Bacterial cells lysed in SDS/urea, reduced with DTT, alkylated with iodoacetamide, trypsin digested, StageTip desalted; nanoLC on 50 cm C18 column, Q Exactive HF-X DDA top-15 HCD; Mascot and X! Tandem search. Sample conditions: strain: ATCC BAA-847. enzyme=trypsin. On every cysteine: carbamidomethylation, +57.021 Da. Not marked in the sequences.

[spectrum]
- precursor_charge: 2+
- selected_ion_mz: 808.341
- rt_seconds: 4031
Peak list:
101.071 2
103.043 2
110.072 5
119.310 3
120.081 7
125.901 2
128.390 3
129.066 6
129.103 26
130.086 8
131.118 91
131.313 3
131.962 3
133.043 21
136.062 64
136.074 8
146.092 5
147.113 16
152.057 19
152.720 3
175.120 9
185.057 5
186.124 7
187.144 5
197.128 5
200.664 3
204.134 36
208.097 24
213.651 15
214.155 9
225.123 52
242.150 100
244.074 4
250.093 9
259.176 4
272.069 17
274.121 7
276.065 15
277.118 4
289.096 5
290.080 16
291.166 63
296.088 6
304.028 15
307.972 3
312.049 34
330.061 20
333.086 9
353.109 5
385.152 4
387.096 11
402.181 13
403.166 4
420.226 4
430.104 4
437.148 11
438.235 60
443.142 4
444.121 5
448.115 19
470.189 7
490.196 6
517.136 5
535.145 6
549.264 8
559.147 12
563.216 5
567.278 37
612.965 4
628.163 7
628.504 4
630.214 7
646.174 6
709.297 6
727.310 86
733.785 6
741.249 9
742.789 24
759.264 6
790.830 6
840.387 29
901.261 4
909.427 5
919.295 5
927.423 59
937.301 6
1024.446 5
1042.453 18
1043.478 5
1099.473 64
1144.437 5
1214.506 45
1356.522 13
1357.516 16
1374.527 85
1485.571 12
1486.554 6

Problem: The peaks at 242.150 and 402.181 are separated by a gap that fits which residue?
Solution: Gap 160.031: cysteine (C) with carbamidomethylation, residue mass 160.031.

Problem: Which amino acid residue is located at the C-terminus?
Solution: K (lysine).

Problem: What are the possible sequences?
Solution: LQCDGDSLCEFSGK
How sure: high, 99%
Close rivals: none found

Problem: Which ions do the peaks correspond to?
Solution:
- 147.113: y1
- 204.134: y2
- 291.166: y3
- 438.235: y4
- 567.278: y5
- 727.310: y6
- 840.387: y7
- 927.423: y8
- 1042.453: y9
- 1099.473: y10
- 1214.506: y11
- 1374.527: y12
- 242.150: b2
- 402.181: b3
- 129.103: y1-H2O
- 130.086: y1-NH3
- 186.124: y2-H2O
- 420.226: y4-H2O
- 549.264: y5-H2O
- 709.297: y6-H2O
- 1024.446: y9-H2O
- 1356.522: y12-H2O
- 1357.516: y12-NH3
- 1485.571: y13-NH3
- 742.789: y13-H2O(2+)
- 225.123: b2-NH3
- 385.152: b3-NH3
- 759.264: b7-NH3
- 214.155: a2
- 272.069: int(CE-H2O)
- 274.121: int(LC)
- 276.065: int(CD)
- 277.118: int(EF)
- 289.096: int(QC)
- 290.080: int(CE)
- 333.086: int(CDG)
- 403.166: int(LCE)
- 437.148: int(CEF)
- 448.115: int(CDGD)
- 490.196: int(SLCE)
- 101.071: immonium Q
- 120.081: immonium F
- 133.043: immonium C(cam)

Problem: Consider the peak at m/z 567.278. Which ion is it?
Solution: m/z 567.278 = y5; the last 5 residues (EFSGK), charge 1+.

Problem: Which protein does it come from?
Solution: YlxR domain-containing protein (HCBAA847_0077, A0AAI8MH28), residues 25 to 38.